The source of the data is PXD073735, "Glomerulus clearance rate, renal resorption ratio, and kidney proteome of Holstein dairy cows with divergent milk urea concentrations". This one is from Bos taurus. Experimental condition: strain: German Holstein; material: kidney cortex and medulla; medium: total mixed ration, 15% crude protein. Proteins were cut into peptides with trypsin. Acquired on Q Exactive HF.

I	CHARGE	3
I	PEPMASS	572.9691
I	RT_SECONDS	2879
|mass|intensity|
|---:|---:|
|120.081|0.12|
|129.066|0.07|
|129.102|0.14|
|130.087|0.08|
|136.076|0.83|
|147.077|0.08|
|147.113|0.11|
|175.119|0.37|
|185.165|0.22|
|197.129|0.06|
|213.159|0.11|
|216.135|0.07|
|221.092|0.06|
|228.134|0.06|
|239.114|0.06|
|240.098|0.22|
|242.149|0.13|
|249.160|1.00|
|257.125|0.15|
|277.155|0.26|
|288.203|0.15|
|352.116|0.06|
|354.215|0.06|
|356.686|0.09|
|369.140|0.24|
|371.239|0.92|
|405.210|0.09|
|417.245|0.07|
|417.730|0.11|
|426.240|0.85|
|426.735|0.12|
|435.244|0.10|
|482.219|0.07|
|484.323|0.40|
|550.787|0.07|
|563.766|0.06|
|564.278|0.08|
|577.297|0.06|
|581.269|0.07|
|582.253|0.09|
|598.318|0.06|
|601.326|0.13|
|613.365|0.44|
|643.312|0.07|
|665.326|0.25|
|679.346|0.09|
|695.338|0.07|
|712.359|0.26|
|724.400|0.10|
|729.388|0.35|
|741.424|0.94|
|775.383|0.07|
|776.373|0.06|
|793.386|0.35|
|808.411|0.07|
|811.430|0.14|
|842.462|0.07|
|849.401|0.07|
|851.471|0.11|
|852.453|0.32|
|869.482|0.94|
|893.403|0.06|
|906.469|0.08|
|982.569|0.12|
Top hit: IVQQENVIQTM[Oxidation]ELR
Conf.: near certain, 99%
Molecular formula: C72H125N21O25S; Monoisotopic mass: 1715.8876 Da; Precursor mass error: -1.3 ppm; Bonds covered: 10 of 13; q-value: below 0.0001; Protein: Sorting nexin-8 (SNX8, Q2KHV6); Location: 371-384; Species: Bos taurus; Measured neutral mass: 1715.885 Da; Order taken from the database: I1-V2, Q3-E5
Assigned peaks: 175.12 -> y1 | 288.20 -> y2 | 417.25 -> y3 | 564.28 -> y4 | 665.33 -> y5 | 793.39 -> y6 | 906.47 -> y7 | 213.16 -> b2 | 598.32 -> b5 | 712.36 -> b6 | 811.43 -> b7 | 601.33 -> y5-CH4SO | 729.39 -> y6-CH4SO | 695.34 -> b6-NH3 | 185.17 -> a2